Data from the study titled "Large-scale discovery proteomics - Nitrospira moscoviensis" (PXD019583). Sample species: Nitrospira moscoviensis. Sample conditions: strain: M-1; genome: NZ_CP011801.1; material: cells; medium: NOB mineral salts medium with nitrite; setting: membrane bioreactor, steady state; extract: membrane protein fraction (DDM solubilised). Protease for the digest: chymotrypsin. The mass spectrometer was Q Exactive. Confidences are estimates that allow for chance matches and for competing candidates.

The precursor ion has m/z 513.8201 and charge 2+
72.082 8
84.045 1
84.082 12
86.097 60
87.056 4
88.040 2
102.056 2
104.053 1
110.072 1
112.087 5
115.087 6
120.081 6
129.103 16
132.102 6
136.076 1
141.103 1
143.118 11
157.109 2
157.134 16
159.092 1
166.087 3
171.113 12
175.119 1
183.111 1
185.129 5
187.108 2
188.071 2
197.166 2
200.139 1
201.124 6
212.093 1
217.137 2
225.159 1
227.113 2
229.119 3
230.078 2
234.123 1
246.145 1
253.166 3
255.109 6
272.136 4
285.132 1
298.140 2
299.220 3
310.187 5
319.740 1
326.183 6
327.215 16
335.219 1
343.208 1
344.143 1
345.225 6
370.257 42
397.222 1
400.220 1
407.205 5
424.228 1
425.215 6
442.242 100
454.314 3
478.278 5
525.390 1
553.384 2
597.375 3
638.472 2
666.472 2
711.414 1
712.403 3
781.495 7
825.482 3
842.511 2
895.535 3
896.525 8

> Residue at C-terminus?
Leucine or isoleucine, L/I.

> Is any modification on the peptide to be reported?
No, none to report.

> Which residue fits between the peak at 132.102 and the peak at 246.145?
gap=114.043; residue=asparagine (N); residue mass=114.043

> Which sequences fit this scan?
ALLRVIDNL - very strong, 99%

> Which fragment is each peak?
132.102 = y1 +L, 246.145 = y2 +N, 842.511 = y7, 185.129 = b2 +AL, 454.314 = b4 +LR, 553.384 = b5 +V, 666.472 = b6 +I, 781.495 = b7 +D, 895.535 = b8 +N, 229.119 = y2-NH3, 344.143 = y3-NH3, 711.414 = y6-H2O, 712.403 = y6-NH3, 825.482 = y7-NH3, 157.134 = a2, 525.390 = a5, 638.472 = a6, 72.082 = imm. V, 86.097 = imm. L/I, 87.056 = imm. N, 88.040 = imm. D, 112.087 = imm. R-NH3

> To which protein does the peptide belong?
Multidrug efflux system protein (NITMOv2_0025, A0A0K2G6J6), residues 159 to 167.